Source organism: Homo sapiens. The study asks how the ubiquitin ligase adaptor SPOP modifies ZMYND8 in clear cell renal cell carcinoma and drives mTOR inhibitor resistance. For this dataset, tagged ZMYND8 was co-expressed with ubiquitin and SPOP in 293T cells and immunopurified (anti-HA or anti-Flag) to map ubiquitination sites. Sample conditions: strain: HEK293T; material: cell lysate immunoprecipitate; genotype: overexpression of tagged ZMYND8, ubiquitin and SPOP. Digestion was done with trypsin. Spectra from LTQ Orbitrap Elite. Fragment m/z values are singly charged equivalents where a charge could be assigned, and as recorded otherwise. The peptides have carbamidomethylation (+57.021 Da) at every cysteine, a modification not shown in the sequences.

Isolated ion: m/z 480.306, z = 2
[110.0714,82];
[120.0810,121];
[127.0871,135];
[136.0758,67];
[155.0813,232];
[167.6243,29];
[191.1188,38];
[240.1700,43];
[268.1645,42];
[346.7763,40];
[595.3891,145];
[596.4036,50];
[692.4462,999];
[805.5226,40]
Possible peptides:
1. GPLPPLRPL (moderate, 80%)
2. other (very weak, 20%)
Precursor neutral mass: 958.597 Da
Fragment assignments:
a2: 127.0871
b2: 155.0813
a3: 240.1700
b3: 268.1645
y5: 595.3891
y6: 692.4462
y7: 805.5226